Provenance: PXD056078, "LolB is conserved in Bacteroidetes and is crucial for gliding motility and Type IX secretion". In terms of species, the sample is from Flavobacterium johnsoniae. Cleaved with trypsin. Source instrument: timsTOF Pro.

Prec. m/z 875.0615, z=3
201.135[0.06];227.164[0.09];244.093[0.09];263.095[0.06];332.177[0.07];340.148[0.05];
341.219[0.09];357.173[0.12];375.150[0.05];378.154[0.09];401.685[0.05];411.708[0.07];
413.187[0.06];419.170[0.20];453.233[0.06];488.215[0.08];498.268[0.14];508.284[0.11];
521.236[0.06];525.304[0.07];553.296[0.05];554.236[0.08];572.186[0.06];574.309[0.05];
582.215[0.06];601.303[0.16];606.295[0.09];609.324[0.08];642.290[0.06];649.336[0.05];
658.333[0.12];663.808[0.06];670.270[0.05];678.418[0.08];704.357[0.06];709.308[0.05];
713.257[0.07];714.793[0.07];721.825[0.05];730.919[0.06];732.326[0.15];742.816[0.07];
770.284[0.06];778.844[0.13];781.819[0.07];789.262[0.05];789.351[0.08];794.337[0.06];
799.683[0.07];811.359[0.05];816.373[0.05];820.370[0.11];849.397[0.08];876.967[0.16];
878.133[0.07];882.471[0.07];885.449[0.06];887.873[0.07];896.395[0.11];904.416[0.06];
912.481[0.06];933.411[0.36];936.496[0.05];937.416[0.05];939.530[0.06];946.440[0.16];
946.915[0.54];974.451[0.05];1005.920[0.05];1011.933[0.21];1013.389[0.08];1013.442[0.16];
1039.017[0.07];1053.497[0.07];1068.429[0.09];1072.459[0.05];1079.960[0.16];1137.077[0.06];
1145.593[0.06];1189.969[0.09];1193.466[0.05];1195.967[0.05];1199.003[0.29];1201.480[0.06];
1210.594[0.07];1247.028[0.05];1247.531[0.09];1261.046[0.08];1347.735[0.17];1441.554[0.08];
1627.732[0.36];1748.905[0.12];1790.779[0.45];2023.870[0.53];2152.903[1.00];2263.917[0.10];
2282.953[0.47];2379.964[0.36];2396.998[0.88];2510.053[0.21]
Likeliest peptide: ILNEMMTYADTMYINTNEHYR - good
Chemical formula: C113H171N29O37S3
Error: +2.8 ppm
Backbone bonds with an ion: 7 of 20
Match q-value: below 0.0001
From protein: Xaa-Pro aminopeptidase (SAMN05444388_109128, A0A1M5S5B0)
Position in protein: 120-140
Taxon: Flavobacterium johnsoniae
Order not fixed by the main ion series: E4-M5, M6-T7, D10-I14, N15-R21
Marked peaks: 341.22 b3, 453.23 b4-NH3, 488.22 int(LNEM), 601.30 b5, 778.84 y12^2, 933.41 y7, 937.42 y15-H2O^2, 1011.93 y16^2, 1199.00 y19^2, 1247.03 y20-NH3^2, 1247.53 y20-NH3^2 M+1, 1627.73 y13, 1790.78 y14, 2282.95 y18, 2379.96 y19-NH3, 2397.00 y19